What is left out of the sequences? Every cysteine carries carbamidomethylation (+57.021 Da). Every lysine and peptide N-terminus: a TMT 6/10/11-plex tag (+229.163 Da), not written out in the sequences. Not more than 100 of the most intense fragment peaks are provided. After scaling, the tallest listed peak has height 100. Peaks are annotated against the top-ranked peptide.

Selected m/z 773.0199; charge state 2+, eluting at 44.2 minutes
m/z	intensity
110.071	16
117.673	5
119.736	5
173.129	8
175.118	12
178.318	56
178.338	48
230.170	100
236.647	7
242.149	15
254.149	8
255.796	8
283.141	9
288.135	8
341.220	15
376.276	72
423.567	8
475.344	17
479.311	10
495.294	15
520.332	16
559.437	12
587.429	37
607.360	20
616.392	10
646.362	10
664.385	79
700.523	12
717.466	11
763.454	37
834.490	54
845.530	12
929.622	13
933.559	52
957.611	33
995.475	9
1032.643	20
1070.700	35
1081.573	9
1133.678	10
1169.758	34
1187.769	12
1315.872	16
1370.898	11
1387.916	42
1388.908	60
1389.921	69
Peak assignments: 376.276: y1+ | 475.344: y2+ | 717.466: y4+ | 845.530: y5+ | 587.429: b1+ | 957.611: b4+ | 479.311: b4++ | 1070.700: b5+ | 1169.758: b6+ | 559.437: a1+ | 929.622: a4+ | 230.170: tag ion
Match: KLQELVK
Est. probability: 0.98
Modifications: only the fixed ones
Elemental formula: C63[13C]12H132N13[15N]3O17
Monoisotopic mass: 1544.0270 Da
Precursor mass error: -1.1 ppm
Intensity explained: 33%
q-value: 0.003
Protein match: SLAIN motif-containing protein 2 (SLAIN2, Q9P270)
Position in protein: 16-22
Precursor neutral mass: 1544.025 Da

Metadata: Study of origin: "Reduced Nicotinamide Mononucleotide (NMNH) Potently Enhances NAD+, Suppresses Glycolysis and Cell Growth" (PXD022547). Species sampled: Homo sapiens. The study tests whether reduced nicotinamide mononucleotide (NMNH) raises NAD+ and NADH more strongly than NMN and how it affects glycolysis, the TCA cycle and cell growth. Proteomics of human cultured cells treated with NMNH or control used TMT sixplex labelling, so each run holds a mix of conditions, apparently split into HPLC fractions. Recorded for this sample: material: cultured cells. Cleaved with trypsin. Instrument and fragmentation method: Orbitrap Fusion Lumos, HCD.